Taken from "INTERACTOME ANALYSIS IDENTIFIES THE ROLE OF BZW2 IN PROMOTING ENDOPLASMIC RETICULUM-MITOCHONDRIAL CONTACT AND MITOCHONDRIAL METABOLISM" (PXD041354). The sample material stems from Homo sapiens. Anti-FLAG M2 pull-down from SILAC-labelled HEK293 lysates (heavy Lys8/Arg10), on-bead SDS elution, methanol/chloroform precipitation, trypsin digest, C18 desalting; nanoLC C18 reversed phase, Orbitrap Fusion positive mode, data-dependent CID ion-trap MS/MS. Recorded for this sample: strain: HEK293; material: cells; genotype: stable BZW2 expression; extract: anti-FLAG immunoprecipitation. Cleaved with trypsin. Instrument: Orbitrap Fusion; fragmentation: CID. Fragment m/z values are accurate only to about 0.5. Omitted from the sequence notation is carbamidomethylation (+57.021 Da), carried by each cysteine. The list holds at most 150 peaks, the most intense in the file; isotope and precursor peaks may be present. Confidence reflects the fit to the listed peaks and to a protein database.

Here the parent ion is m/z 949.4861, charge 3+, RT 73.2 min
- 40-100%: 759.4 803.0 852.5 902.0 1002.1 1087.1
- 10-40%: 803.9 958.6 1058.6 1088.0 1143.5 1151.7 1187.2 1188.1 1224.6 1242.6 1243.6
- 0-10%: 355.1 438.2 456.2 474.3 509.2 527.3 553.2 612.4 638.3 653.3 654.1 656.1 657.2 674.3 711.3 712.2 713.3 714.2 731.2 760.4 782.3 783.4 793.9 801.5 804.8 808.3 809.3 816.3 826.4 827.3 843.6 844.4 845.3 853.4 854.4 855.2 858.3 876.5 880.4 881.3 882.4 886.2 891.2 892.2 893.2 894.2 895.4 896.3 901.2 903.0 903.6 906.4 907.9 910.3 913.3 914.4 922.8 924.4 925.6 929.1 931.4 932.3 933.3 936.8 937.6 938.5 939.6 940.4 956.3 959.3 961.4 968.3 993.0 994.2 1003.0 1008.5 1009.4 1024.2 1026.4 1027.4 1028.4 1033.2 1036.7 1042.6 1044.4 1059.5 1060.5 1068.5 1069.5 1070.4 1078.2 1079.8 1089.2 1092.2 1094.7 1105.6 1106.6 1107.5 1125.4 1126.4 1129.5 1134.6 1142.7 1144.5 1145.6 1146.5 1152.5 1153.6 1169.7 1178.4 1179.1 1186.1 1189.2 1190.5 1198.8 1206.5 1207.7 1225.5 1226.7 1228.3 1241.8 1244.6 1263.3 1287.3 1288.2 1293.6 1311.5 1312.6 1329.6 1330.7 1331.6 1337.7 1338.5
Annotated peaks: 711.3 y6; 782.3 y7; 759.4 y14^2+; 803.0 y15^2+; 852.5 y16^2+; 902.0 y17^2+; 958.6 y18^2+; 1002.1 y19^2+; 1058.6 y20^2+; 1087.1 y21^2+; 1151.7 y22^2+; 1187.2 y23^2+; 1337.7 y26^2+; 474.3 b5; 674.3 b7; 844.4 b9; 931.4 b10; 1044.4 b11; 1143.5 b12; 1242.6 b13; 1329.6 b14; 1033.2 b21^2+; 1068.5 b22^2+; 456.2 b5-H2O; 826.4 b9-H2O; 1026.4 b11-H2O; 1224.6 b13-H2O; 712.2 y6 M+1; 783.4 y7 M+1; 827.3 b9-H2O M+1; 845.3 b9 M+1; 1027.4 b11-H2O M+1; 1144.5 b12 M+1; 1225.5 b13-H2O M+1; 1330.7 b14 M+1
Proposed sequence: TATSLAEGLSLVVSPDSIHSVAPENEGR[+10.0083]
Conf.: high
Could also be: nothing close
Modifications: a heavy SILAC label on R28
Theoretical neutral mass: 2845.4333 Da
Intensity explained: 66%
Backbone bonds with an ion: 13 of 27
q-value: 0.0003
Source protein: Transmembrane protein 43 (TMEM43, Q9BTV4)
Protein positions: 60-87
Precursor neutral mass: 2845.436 Da